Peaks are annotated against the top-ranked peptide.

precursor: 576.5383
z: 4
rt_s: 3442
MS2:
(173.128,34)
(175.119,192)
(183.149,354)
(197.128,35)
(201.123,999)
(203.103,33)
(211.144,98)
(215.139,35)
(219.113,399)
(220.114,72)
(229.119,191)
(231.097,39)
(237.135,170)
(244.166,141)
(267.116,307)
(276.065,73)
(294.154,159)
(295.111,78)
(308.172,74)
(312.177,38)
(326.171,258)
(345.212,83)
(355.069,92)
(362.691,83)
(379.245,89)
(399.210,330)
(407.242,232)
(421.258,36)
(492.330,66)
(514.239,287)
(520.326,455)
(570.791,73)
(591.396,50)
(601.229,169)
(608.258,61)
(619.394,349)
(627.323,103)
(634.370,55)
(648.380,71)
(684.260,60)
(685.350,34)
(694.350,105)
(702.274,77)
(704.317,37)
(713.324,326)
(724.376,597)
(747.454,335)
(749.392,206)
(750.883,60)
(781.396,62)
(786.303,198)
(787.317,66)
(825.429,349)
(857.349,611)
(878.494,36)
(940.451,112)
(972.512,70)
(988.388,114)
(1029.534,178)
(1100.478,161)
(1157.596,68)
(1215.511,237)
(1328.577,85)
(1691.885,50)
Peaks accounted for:
| m/z | ion |
|---|---|
| 175.12 | y1 +R |
| 312.18 | y2 +H |
| 399.21 | y3 +S |
| 514.24 | y4 +D |
| 627.32 | y5 +I |
| 724.38 | y6 +P |
| 362.69 | y6^2 |
| 825.43 | y7 +T |
| 940.45 | y8 +D |
| 1100.48 | y9 +C(cam) |
| 1215.51 | y10 +D |
| 608.26 | y10^2 |
| 713.32 | y12^2 +PL |
| 237.14 | b2 +VH |
| 294.15 | b3 +G |
| 407.24 | b4 +I |
| 520.33 | b5 +I |
| 619.39 | b6 +V |
| 747.45 | b7 +Q |
| 878.49 | b8 +M |
| 704.32 | y12-H2O^2 |
| 379.25 | a4 |
| 492.33 | a5 |
| 591.40 | a6 |
| 183.15 | int PL-CO |
| 211.14 | int PL |
| 276.07 | int DC(cam) |
| 308.17 | int HGI |
| 326.17 | int PLD |
| 421.26 | int HGII |
| 601.23 | int PLDC(cam)D |
| 702.27 | int PLDC(cam)DT |
Candidate sequences:
  VHGIIVQMPLDC(cam)DTPIDSHR (confident)
Mods: carbamidomethylation on C12 | Calculated monoisotopic mass: 2302.1198 Da | Share of listed intensity explained: 56% | Bonds covered: 17 of 19 | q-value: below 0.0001 | Residues whose order the peaks leave open: V1-H2, P9-L10
Apparently also in the isolation window: DILTEQGFTEIHTPK (3+), giving b2 229.12, y2 244.17, y3 345.21, y8 972.51, y9 1029.53, y10 1157.60

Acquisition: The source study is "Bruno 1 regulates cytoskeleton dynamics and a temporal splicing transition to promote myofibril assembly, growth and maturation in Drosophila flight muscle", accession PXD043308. The sample is from Drosophila melanogaster. Dissected flight muscle (30 flies per sample) processed with iST kit (trypsin); peptides separated on 25 cm C18 nanoLC column, 100 min gradient; Q Exactive HF, data-dependent top-10 acquisition, label-free. Conditions of this sample: material: flight muscle. Cleavage enzyme: trypsin. Acquisition details: instrument Q Exactive HF, fragmentation HCD.